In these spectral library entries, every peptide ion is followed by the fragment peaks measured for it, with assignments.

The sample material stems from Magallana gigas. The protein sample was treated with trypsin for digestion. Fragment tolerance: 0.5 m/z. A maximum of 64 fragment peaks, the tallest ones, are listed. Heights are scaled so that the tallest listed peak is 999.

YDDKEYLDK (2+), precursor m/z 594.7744
• 233.13 Th, 55
• 262.19 Th, 86 "y2"
• 279.16 Th, 71 "b2"
• 345.31 Th, 108
• 394.28 Th, 56
• 398.37 Th, 116 "y6(2+)"
• 444.39 Th, 63
• 446.67 Th, 63
• 447.29 Th, 67
• 455.87 Th, 944 "y7(2+)"
• 513.38 Th, 278 "y8(2+)"
• 520.51 Th, 69
• 522.33 Th, 53 "b4"
• 529.21 Th, 107
• 538.25 Th, 199 "y4"
• 539.32 Th, 49 "y4 iso1"
• 549.64 Th, 59
• 550.48 Th, 42
• 552.43 Th, 50
• 554.52 Th, 68
• 555.49 Th, 118
• 558.70 Th, 107
• 559.55 Th, 999
• 561.56 Th, 45
• 563.72 Th, 63
• 572.10 Th, 104
• 572.85 Th, 48
• 576.72 Th, 57
• 577.47 Th, 112
• 582.58 Th, 59
• 583.55 Th, 158
• 584.62 Th, 69
• 585.64 Th, 743 "p-H2O(2+)"
• 586.25 Th, 418
• 586.92 Th, 67
• 615.54 Th, 48
• 649.41 Th, 84
• 651.30 Th, 104 "b5"
• 652.26 Th, 47 "b5 iso1"
• 653.28 Th, 57
• 667.29 Th, 188 "y5"
• 668.41 Th, 84 "y5 iso1"
• 670.81 Th, 84
• 686.47 Th, 44
• 704.62 Th, 46
• 711.78 Th, 66
• 716.37 Th, 44
• 720.36 Th, 130
• 727.25 Th, 103
• 764.32 Th, 54
• 776.85 Th, 107
• 785.40 Th, 64
• 795.37 Th, 156 "y6"
• 796.44 Th, 61 "y6 iso1"
• 814.34 Th, 89 "b6"
• 910.44 Th, 280 "y7"
• 911.46 Th, 128 "y7 iso1"
• 927.37 Th, 96 "b7"
• 928.39 Th, 43 "b7 iso1"
• 963.56 Th, 52
• 1025.44 Th, 64
• 1042.38 Th, 226 "b8"
• 1043.39 Th, 108 "b8 iso1"
• 1060.39 Th, 62
Assignment confidence: 99%

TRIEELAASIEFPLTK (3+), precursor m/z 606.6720
• 407.46 Th, 78 "b7(2+)"
• 424.41 Th, 105
• 432.03 Th, 81
• 442.68 Th, 166 "b8(2+)"
• 443.35 Th, 89
• 458.34 Th, 294 "y4"
• 459.34 Th, 103 "y4 iso1"
• 464.84 Th, 79
• 477.18 Th, 287
• 477.93 Th, 147
• 486.11 Th, 184
• 486.81 Th, 91
• 494.38 Th, 137
• 498.37 Th, 163
• 515.36 Th, 74
• 519.65 Th, 113
• 520.32 Th, 122
• 522.21 Th, 150
• 533.89 Th, 999 "b10-H2O(2+)"
• 542.55 Th, 147
• 543.28 Th, 86
• 550.75 Th, 102
• 560.17 Th, 197
• 561.30 Th, 79
• 562.44 Th, 95
• 570.40 Th, 84
• 571.59 Th, 123
• 572.32 Th, 119
• 585.38 Th, 80
• 587.33 Th, 243
• 588.31 Th, 223
• 589.28 Th, 189
• 590.46 Th, 107
• 593.50 Th, 82
• 594.70 Th, 195
• 595.51 Th, 104
• 597.62 Th, 253
• 598.44 Th, 289
• 653.37 Th, 306
• 654.44 Th, 94
• 671.81 Th, 79 "b12-H2O(2+)"
• 672.41 Th, 87
• 681.00 Th, 410 "b12(2+)"
• 691.43 Th, 76
• 734.41 Th, 909 "y6"
• 735.41 Th, 313 "y6 iso1"
• 742.44 Th, 507 "b6"
• 743.35 Th, 145 "b6 iso1"
• 752.42 Th, 170
• 765.25 Th, 96
• 779.58 Th, 83
• 785.63 Th, 201
• 786.55 Th, 113
• 813.42 Th, 148 "b7"
• 827.67 Th, 117
• 836.63 Th, 442 "b15(2+)"
• 847.49 Th, 123 "y7"
• 884.46 Th, 133 "b8"
• 934.44 Th, 104 "y8"
• 953.45 Th, 162
• 954.44 Th, 74
• 971.46 Th, 130 "b9"
• 998.43 Th, 192
• 999.40 Th, 82
Assignment confidence: 99%

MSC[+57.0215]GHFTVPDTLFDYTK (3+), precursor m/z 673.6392
• 339.84 Th, 50
• 411.31 Th, 51
• 446.78 Th, 74
• 451.79 Th, 85 "b8-H2O(2+)"
• 460.83 Th, 91 "b8(2+)"
• 509.29 Th, 31
• 526.25 Th, 33 "y4"
• 541.39 Th, 197 "y9-H2O(2+)"
• 542.42 Th, 30
• 550.41 Th, 999 "y9(2+)"
• 551.27 Th, 101
• 554.82 Th, 39
• 599.65 Th, 35 "y10(2+)"
• 608.49 Th, 42
• 617.16 Th, 73 "b11(2+)"
• 617.85 Th, 44
• 632.73 Th, 74
• 638.45 Th, 54
• 643.01 Th, 33
• 647.59 Th, 41
• 649.55 Th, 34
• 651.59 Th, 36
• 652.93 Th, 55
• 655.55 Th, 62
• 656.40 Th, 91 "y5-NH3"
• 657.17 Th, 34
• 660.05 Th, 51
• 661.34 Th, 76
• 662.24 Th, 66
• 664.64 Th, 135 "b12-H2O(2+)"
• 665.40 Th, 84
• 678.32 Th, 35
• 710.33 Th, 32
• 786.40 Th, 58 "y6"
• 788.75 Th, 33
• 792.05 Th, 101 "y13(2+)"
• 793.19 Th, 31
• 821.43 Th, 55
• 826.65 Th, 30
• 827.62 Th, 37
• 836.71 Th, 50
• 870.29 Th, 54 "y7-NH3"
• 875.17 Th, 40
• 887.22 Th, 73 "y7"
• 888.40 Th, 33 "y7 iso1"
• 895.50 Th, 206
• 900.74 Th, 36 "y15(2+)"
• 901.56 Th, 50
• 902.31 Th, 89 "b8-H2O"
• 920.35 Th, 393 "b8"
• 921.36 Th, 164 "b8 iso1"
• 922.34 Th, 69
• 944.64 Th, 81 "y16(2+)"
• 945.39 Th, 33
• 957.75 Th, 88
• 958.60 Th, 36
• 998.19 Th, 64
• 998.93 Th, 39
• 1002.43 Th, 32 "y8"
• 1007.17 Th, 41
• 1033.38 Th, 34
• 1099.44 Th, 148 "y9"
• 1100.45 Th, 81 "y9 iso1"
• 1999.59 Th, 44
Assignment confidence: 99%

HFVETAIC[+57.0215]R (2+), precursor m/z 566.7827
• 212.15 Th, 35
• 219.21 Th, 43
• 247.24 Th, 26
• 257.21 Th, 160 "a2"
• 258.25 Th, 26
• 285.22 Th, 435 "b2"
• 286.21 Th, 55
• 335.25 Th, 34 "y2"
• 366.28 Th, 154 "b3-H2O"
• 367.34 Th, 32 "b3-H2O iso1"
• 384.30 Th, 75 "b3"
• 385.35 Th, 25 "b3 iso1"
• 448.14 Th, 61
• 473.68 Th, 25
• 481.46 Th, 35
• 487.99 Th, 28
• 513.21 Th, 80 "b4"
• 514.36 Th, 42
• 519.32 Th, 59 "y4"
• 521.45 Th, 44
• 530.15 Th, 41
• 531.18 Th, 29
• 532.29 Th, 47
• 533.51 Th, 30
• 534.66 Th, 32
• 537.13 Th, 35
• 538.35 Th, 25
• 539.81 Th, 47
• 541.30 Th, 23
• 545.14 Th, 71
• 548.13 Th, 45
• 549.18 Th, 145
• 550.29 Th, 73
• 551.50 Th, 37
• 554.25 Th, 91
• 555.20 Th, 30
• 555.86 Th, 47
• 557.59 Th, 457 "p-H2O(2+)"
• 558.35 Th, 301
• 559.84 Th, 39
• 620.34 Th, 196 "y5"
• 621.38 Th, 48 "y5 iso1"
• 667.50 Th, 39
• 685.48 Th, 26 "b6"
• 692.53 Th, 28
• 717.34 Th, 31
• 718.23 Th, 29
• 719.19 Th, 30
• 726.56 Th, 266
• 727.44 Th, 50
• 731.26 Th, 46
• 732.11 Th, 37
• 737.05 Th, 88
• 749.43 Th, 351 "y6"
• 750.40 Th, 115 "y6 iso1"
• 778.30 Th, 28
• 798.50 Th, 26 "b7"
• 799.73 Th, 33
• 831.53 Th, 22 "y7-NH3"
• 848.47 Th, 999 "y7"
• 849.45 Th, 301 "y7 iso1"
• 958.47 Th, 27 "b8"
• 995.48 Th, 259 "y8"
• 996.51 Th, 151 "y8 iso1"
Assignment confidence: 99%